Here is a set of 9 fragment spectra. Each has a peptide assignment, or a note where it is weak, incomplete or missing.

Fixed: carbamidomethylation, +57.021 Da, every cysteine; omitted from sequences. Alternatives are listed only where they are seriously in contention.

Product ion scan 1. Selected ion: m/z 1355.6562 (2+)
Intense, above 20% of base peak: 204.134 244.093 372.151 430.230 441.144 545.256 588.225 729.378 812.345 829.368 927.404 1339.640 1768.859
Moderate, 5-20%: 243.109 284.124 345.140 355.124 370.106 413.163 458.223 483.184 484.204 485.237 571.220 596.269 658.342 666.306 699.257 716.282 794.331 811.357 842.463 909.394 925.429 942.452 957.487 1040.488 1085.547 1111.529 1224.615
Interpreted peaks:
y2 204.134
y4 430.230
y5 545.256
y6 658.342
y7 729.378
y8 842.463
y9 957.487
y10 1085.547
y17 1768.859
b3 345.140
b5 588.225
b6 716.282
b7 829.368
b8 942.452
b6-NH3 699.257
b7-H2O 811.357
b7-NH3 812.345
b8-NH3 925.429
QN internal 243.109
DQ internal 244.093
PDA internal 284.124
QNE internal 372.151
PDAE internal 413.163
PDAEA internal 484.204
NEQL internal 485.237
Likeliest peptide: TDQNEQLIPDAEASIQDIAIDPEGK
Match probability: 99%
Formula: C114H184N30O46
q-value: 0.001
Protein's organism: Spodoptera frugiperda
Observed mass: 2709.298 Da
Residues the ladder does not order: T1-Q3, N4-E5, P9-I15, P22-E23, G24-K25

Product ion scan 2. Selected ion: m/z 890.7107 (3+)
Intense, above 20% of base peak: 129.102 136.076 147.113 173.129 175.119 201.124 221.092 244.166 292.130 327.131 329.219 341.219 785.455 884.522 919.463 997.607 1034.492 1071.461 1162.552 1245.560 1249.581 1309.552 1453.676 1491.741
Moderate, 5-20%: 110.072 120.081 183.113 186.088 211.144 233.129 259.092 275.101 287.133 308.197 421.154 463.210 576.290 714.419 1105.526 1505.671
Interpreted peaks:
y1 147.113
y2 244.166
y11 1309.552
b2 221.092
y1-H2O 129.102
y11-CH4SO 1245.560
y13-CH4SO 1505.671
b4-H2O 421.154
imm(H) 110.072
imm(Y) 136.076
Likeliest peptide: YGMSIEEYQPYPEHM(ox)GYGDYPK
Match probability: 60%
Runners-up: another sequence or form, probability 40%
Observed mass: 2669.110 Da

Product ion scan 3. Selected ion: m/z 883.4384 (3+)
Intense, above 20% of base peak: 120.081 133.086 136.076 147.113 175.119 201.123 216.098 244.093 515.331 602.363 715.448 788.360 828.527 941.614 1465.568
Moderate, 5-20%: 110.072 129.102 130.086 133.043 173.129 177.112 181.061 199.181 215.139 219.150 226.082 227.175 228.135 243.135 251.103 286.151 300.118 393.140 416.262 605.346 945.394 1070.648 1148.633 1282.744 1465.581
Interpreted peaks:
y1 175.119
y3 416.262
y4 515.331
y5 602.363
y6 715.448
y7 828.527
y8 941.614
b2 244.093
b12 1465.568
y2-NH3 286.151
b2-H2O 226.082
a2 216.098
IS-CO internal 173.129
LL-CO internal 199.181
IS internal 201.123
IE-CO internal 215.139
LL internal 227.175
IE internal 243.135
imm(H) 110.072
imm(F) 120.081
imm(Y) 136.076
Likeliest peptide: NEYNFDHPDAFDIELLISVLQR
Match probability: 90%
Formula: C120H178N30O38
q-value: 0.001
Observed mass: 2647.293 Da
Residues the ladder does not order: N1-E2, Y3-D12, I13-E14, L20-Q21

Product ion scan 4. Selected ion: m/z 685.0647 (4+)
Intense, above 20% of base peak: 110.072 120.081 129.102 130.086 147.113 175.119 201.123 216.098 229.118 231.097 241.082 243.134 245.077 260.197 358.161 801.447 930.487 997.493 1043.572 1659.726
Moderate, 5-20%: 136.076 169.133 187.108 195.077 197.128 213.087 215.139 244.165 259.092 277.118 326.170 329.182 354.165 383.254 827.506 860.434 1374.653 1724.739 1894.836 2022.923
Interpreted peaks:
y1 147.113
y2 260.197
y7 860.434
y8 997.493
y11 1374.653
y15 1894.836
y16 2022.923
b2 259.092
y1-H2O 129.102
y1-NH3 130.086
b2-H2O 241.082
b3-H2O 354.165
a2 231.097
DI-CO internal 201.123
EL-CO internal 215.139
DI internal 229.118
EL internal 243.134
ED internal 245.077
EF internal 277.118
LED internal 358.161
imm(H) 110.072
imm(F) 120.081
Likeliest peptide: EELEDVKDEFETFEHNIEEDIK
Match probability: 90%
Formula: C119H177N27O47
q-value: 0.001
Observed mass: 2736.230 Da
Residues the ladder does not order: L3-V6, D8-E11, T12-E14, N16-D20

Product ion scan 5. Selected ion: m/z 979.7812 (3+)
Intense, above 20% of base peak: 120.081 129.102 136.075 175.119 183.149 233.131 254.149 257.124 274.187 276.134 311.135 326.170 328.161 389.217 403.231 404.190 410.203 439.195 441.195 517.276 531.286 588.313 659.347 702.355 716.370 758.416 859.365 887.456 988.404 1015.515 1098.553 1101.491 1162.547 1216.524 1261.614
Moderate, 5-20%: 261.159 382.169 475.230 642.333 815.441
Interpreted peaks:
y1 175.119
y2 274.187
y3 403.231
y4 531.286
y5 659.347
y6 758.416
y7 887.456
y8 1015.515
y9 1162.547
b7 859.365
b8 988.404
b9 1101.491
b10 1216.524
y9-CH4SO 1098.553
y10-CH4SO 1261.614
QQ internal 257.124
IDP internal 326.170
DPLD internal 441.195
imm(Y) 136.075
Likeliest peptide: KVEEEEDEIDPLDAYM(ox)QEVQQEVR
Match probability: 99%
Formula: C123H193N31O50S
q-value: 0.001
Observed mass: 2936.322 Da
Residues the ladder does not order: K1-D7, P11-Y15

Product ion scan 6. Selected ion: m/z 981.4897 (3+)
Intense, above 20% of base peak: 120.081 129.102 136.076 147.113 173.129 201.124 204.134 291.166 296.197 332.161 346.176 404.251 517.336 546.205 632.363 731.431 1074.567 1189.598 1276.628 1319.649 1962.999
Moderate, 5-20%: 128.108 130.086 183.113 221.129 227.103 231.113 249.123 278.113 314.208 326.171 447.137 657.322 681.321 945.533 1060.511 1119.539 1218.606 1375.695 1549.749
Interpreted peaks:
y1 147.113
y2 204.134
y3 291.166
y4 404.251
y5 517.336
y6 632.363
y7 731.431
y9 945.533
y10 1074.567
y11 1189.598
y12 1276.628
y13 1375.695
b2 201.124
b10 1119.539
b11 1218.606
b12 1319.649
y1-H2O 129.102
y1-NH3 130.086
b2-H2O 183.113
b3-H2O 346.176
b14-H2O 1549.749
a2 173.129
TF-CO internal 221.129
PE internal 227.103
TF-H2O internal 231.113
TF internal 249.123
YN internal 278.113
LIS-H2O internal 296.197
LIS internal 314.208
PEV internal 326.171
SDED internal 447.137
imm(F) 120.081
imm(Y) 136.076
Likeliest peptide: VTYNGTEKPEVTFTVSDEDVVDLISGK
Match probability: 99%
Formula: C129H204N30O48
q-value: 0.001
Observed mass: 2941.447 Da
Residues the ladder does not order: V1-T2, Y3-E10, F13-T14, D19-V20

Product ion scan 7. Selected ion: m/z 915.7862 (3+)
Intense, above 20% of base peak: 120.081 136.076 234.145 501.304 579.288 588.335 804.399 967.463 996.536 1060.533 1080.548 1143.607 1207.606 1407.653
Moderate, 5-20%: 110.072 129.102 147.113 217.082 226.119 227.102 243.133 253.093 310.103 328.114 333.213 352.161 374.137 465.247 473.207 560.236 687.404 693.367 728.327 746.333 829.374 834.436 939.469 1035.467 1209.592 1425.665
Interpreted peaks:
y1 147.113
y2 234.145
y3 333.213
y5 501.304
y6 588.335
y7 687.404
y8 834.436
y10 1060.533
y11 1207.606
b2 253.093
b3 352.161
b4 465.247
b5 579.288
b7 804.399
b8 967.463
b9 1080.548
b10 1209.592
b12 1425.665
y1-H2O 129.102
y10-CH4SO 996.536
y11-CH4SO 1143.607
b12-H2O 1407.653
a8 939.469
DT internal 217.082
PQ internal 226.119
PE internal 227.102
LE internal 243.133
PEM(ox) internal 374.137
PEM(ox)V internal 473.207
PEM(ox)VS internal 560.236
PQYLED internal 746.333
imm(H) 110.072
imm(F) 120.081
imm(Y) 136.076
Likeliest peptide: HDVINPQYLEDTLFPEM(ox)VSPAVSK
Match probability: 99%
Formula: C123H189N29O40S
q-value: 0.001
Observed mass: 2744.337 Da
Residues the ladder does not order: H1-D2, P6-Q7, D11-T12, P15-E16, P20-A21

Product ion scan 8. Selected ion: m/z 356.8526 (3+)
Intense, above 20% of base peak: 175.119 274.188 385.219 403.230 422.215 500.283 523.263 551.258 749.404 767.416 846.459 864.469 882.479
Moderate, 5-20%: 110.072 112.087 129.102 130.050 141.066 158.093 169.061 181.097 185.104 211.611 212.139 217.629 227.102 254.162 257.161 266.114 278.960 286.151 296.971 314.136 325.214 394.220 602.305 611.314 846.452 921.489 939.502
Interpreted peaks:
y1 175.119
y2 274.188
y3 403.230
y4 500.283
y7 882.479
y8 939.502
y1-NH3 158.093
y2-NH3 257.161
y3-H2O 385.219
y5-H2O 611.314
y6-H2O 767.416
y7-H2O 864.469
y8-H2O 921.489
b2-H2O 169.061
b3-H2O 266.114
b4-H2O 422.215
b4-H2O++ 211.611
b5-H2O 551.258
EP internal 227.102
PR internal 254.162
RE internal 286.151
imm(R-NH3) 112.087
Likeliest peptide: EGPREPEVR
Match probability: 99%
Formula: C44H73N15O16
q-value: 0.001
Observed mass: 1067.536 Da
Residues the ladder does not order: P3-E5

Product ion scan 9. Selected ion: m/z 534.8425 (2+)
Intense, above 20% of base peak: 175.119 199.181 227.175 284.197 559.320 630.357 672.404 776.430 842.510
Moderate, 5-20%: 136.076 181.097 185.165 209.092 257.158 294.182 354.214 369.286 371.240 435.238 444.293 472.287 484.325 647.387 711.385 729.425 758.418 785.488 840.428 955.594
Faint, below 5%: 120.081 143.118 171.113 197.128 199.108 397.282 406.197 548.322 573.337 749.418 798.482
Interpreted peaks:
y1 175.119
y3 371.240
y4 472.287
y5 559.320
y6 672.404
y7 785.488
y8 842.510
y9 955.594
b2 227.175
b3 284.197
b4 397.282
y2-NH3 257.158
y3-NH3 354.214
a2 199.181
a4 369.286
LG-CO internal 143.118
LG internal 171.113
TP-H2O internal 181.097
PV internal 197.128
TP internal 199.108
Likeliest peptide: LLGLISTPVR
Match probability: 99%
Formula: C49H89N13O13
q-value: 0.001
Observed mass: 1067.670 Da
Residues the ladder does not order: P8-V9

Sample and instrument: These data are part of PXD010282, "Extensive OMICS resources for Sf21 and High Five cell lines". Species in the dataset: Spodoptera frugiperda and Trichoplusia ni. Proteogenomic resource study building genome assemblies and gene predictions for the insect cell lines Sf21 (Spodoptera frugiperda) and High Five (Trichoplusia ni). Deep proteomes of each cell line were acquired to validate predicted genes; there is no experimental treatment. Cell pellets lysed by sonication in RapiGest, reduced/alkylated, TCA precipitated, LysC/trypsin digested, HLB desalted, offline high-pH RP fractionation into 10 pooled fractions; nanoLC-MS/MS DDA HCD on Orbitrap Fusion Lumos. Peptides were produced with trypsin as the protease. Note that fragments of known charge are reported as if singly charged.